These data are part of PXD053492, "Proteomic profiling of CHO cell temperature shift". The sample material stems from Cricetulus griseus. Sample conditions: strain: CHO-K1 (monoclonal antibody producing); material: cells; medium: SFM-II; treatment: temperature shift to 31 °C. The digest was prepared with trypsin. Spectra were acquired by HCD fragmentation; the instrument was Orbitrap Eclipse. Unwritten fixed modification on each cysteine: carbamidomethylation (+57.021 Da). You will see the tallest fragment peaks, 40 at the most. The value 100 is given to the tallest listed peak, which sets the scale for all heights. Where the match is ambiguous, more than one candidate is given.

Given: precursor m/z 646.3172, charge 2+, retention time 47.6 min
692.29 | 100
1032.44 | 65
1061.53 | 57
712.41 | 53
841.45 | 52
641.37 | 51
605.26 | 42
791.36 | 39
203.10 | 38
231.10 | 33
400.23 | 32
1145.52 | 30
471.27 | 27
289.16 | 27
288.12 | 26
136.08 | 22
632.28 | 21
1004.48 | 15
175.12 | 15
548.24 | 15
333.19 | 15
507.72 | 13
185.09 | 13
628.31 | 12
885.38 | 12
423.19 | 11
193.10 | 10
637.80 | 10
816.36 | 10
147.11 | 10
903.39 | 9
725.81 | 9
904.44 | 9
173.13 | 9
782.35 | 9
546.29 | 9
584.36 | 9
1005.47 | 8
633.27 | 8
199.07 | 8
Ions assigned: imm. Y = 136.08; y1 = 175.12; a2 = 203.10; b2 = 231.10; b3 = 288.12; y3 = 400.23; y4 = 471.27; y5 = 584.36; precursor-17^2+ = 637.80; y6 = 641.37; y7 = 712.41; y8 = 841.45; y10 = 1061.53
Best candidate: TEGYEAGLAPQR (prob. 99%)
Elemental formula: C55H86N16O20
Cleavages seen: 9 of 11
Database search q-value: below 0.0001
Neutral mass: 1290.620 Da
Probable co-eluting peptide: RLDCSPSSELVSGGSDNR [z=3] - y2 = 289.16; y5 = 548.24; y6 = 605.26; b5 = 632.28; y7 = 692.29; y8 = 791.36; b7 = 816.36; b8 = 903.39; b9 = 1032.44; b10 = 1145.52